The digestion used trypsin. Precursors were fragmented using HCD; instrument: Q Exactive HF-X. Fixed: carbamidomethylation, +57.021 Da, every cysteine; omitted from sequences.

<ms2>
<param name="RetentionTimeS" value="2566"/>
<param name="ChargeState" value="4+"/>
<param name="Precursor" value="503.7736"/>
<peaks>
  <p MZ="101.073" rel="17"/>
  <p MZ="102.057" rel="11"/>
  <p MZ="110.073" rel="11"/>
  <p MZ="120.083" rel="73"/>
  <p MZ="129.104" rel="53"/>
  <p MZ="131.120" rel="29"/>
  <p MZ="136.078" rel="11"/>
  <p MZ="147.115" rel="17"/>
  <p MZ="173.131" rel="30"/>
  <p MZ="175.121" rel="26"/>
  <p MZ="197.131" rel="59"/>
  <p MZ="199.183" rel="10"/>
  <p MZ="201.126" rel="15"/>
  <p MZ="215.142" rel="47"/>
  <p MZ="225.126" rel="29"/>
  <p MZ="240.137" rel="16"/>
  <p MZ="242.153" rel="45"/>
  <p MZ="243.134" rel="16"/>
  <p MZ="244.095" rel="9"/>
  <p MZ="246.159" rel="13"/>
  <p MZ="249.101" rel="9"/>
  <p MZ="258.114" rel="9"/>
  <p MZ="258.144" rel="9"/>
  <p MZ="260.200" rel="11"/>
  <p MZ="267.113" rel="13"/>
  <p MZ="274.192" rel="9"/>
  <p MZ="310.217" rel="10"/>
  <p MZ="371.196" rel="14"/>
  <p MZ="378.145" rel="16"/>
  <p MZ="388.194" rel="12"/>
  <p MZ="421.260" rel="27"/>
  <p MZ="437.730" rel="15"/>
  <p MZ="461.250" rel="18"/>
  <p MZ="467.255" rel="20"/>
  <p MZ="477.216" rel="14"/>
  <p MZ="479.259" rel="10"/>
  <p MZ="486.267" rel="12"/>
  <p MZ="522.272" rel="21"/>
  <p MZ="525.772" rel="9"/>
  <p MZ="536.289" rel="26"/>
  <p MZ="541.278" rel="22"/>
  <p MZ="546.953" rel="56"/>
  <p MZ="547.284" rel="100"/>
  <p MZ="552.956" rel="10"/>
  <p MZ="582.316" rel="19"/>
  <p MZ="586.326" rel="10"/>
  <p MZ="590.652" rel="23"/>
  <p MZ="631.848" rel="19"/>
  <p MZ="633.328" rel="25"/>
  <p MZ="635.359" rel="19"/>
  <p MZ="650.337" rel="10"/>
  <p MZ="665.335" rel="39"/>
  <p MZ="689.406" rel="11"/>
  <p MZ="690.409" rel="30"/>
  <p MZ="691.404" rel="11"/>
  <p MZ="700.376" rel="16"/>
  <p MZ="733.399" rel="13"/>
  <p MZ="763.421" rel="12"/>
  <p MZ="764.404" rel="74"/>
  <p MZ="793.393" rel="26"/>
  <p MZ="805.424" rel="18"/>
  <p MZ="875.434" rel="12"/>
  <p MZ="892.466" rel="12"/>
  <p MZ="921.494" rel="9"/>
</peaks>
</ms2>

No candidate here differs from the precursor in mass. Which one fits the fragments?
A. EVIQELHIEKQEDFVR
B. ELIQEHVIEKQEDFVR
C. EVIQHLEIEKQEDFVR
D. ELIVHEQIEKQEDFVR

ELIQEHVIEKQEDFVR, candidate B.

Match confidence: 99%
Peaks accounted for: imm Q at 101.073; a1 at 102.057; imm H at 110.073; imm F at 120.083; y1 at 175.121; a2 at 215.142; b2-H2O at 225.126; b2 at 243.134; y2 at 274.192; y6-H2O 2+ at 388.194; y3 at 421.260; y7 2+ at 461.250; y11 3+ at 467.255; y8 2+ at 525.772; y4 at 536.289; y13 3+ at 552.956; y9 2+ at 582.316; y14 3+ at 590.652; y10 2+ at 631.848; y5 at 665.335; y11 2+ at 700.376; y6 at 793.393; y7 at 921.494
Another precursor seems to contribute: IQEIFEAR (2+, m/z 503.28): b2 at 242.153; y2 at 246.159; b3 at 371.196; y4 at 522.272; y5 at 635.359; y6 at 764.404; y7 at 892.466